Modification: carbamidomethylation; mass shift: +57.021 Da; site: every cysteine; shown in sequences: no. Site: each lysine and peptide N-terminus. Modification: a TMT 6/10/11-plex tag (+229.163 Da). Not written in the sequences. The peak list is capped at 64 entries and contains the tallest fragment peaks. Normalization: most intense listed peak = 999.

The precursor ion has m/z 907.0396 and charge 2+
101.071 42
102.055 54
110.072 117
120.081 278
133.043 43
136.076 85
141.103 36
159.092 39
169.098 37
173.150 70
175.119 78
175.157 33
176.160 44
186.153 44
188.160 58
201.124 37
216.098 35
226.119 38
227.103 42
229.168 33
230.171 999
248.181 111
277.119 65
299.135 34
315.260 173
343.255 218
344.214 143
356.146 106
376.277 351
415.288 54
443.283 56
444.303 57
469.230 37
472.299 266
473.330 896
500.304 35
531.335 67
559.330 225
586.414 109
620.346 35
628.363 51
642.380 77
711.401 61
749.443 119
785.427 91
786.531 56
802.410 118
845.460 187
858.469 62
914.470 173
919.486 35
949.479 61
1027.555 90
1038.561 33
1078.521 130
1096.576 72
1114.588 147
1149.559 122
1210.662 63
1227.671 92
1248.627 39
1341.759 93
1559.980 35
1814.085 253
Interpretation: IESPEEISLLPK (firm, 99%)
Elemental formula: C77[13C]8H143N15[15N]2O25 | Theoretical neutral mass: 1812.0650 Da | Precursor mass error: -0.2 ppm | Matched intensity: 58% | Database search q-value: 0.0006 | Protein match: 5-formyltetrahydrofolate cyclo-ligase (MTHFS, P49914) | Position in protein: 95-106 | Protein's organism: Homo sapiens | Neutral mass: 1812.065 Da | Residues whose order the peaks leave open: P4-E5
Fragment ions:
101.071 42 ?
102.055 54 E immonium
110.072 117 ?
120.081 278 ?
133.043 43 ?
136.076 85 ?
141.103 36 ?
159.092 39 ?
169.098 37 ?
173.150 70 ?
175.119 78 ?
175.157 33 ?
176.160 44 ?
186.153 44 ?
188.160 58 ?
201.124 37 IS internal
216.098 35 ?
226.119 38 ?
227.103 42 PE internal
229.168 33 ?
230.171 999 whole tag
248.181 111 ?
277.119 65 ?
299.135 34 ?
315.260 173 a1
343.255 218 b1
344.214 143 ?
356.146 106 PEE internal
376.277 351 y1
415.288 54 ?
443.283 56 ?
444.303 57 a2
469.230 37 PEEI internal
472.299 266 b2
473.330 896 y2
500.304 35 ?
531.335 67 a3
559.330 225 b3
586.414 109 y3
620.346 35 ?
628.363 51 ?
642.380 77 ?
711.401 61 ?
749.443 119 ?
785.427 91 b5
786.531 56 y5
802.410 118 ?
845.460 187 ?
858.469 62 ?
914.470 173 b6
919.486 35 ?
949.479 61 ?
1027.555 90 b7
1038.561 33 ?
1078.521 130 ?
1096.576 72 b8-18
1114.588 147 b8
1149.559 122 ?
1210.662 63 ?
1227.671 92 b9
1248.627 39 ?
1341.759 93 ?
1559.980 35 ?
1814.085 253 ?

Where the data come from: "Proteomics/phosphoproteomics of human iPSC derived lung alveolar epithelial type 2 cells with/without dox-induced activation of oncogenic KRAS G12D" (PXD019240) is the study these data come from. This sample is of Homo sapiens origin. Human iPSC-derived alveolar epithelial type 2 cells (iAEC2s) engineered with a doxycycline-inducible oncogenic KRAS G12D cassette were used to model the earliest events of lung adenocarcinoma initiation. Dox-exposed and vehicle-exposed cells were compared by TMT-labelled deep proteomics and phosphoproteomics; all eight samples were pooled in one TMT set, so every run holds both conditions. Experimental condition: strain: iPSC line with NKX2-1 GFP and SFTPC tdTomato reporters; material: iPSC-derived alveolar epithelial type 2 cells; genotype: doxycycline-inducible KRAS G12D in AAVS1; extract: whole proteome; tmt mix: doxycycline vs vehicle. The sample was digested using trypsin. Note that the instrument was Q Exactive HF-X. Where isotope peaks gave a fragment's charge, it was converted to its singly charged m/z.